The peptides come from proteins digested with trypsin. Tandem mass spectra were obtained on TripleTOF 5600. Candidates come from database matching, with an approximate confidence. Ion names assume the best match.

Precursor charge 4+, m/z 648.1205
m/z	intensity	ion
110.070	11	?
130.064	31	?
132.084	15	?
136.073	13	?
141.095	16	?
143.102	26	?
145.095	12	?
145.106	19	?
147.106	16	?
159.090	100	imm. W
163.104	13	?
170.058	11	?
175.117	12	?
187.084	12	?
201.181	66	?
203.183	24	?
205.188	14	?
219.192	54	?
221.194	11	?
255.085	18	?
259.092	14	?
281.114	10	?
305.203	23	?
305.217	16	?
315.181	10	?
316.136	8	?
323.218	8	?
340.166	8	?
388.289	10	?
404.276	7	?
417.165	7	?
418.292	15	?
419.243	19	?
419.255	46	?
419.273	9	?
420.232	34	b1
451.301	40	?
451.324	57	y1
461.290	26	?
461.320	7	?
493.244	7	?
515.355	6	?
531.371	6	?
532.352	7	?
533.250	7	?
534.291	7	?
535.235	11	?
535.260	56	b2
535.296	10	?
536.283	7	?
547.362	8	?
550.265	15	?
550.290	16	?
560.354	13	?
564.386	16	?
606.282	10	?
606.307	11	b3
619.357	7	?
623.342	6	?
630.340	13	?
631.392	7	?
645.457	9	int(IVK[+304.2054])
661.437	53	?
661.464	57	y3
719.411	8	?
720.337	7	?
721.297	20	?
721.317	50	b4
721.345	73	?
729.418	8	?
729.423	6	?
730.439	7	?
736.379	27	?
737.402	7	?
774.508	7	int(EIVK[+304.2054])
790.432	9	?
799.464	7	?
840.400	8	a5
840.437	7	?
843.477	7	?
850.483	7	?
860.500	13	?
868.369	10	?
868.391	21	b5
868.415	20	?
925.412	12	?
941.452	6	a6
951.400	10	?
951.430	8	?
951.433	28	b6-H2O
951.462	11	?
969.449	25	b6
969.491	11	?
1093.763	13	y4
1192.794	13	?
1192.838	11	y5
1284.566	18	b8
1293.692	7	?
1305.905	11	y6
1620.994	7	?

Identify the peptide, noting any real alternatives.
{"[+304.2054]-DDADFTWEIVK[+304.2054]PLK[+304.2054]": "99%"}

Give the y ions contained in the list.
y1, y3, y4, y5 and y6.

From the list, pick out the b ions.
b1, b2, b3, b4, b5, b6 and b8.

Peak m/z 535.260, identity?
The ion b2 gives the peak at m/z 535.260; it corresponds to the first 2 residues (DD), charge 1+.

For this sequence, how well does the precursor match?
By calculation the m/z is 648.1227, which means an error of -3.4 ppm.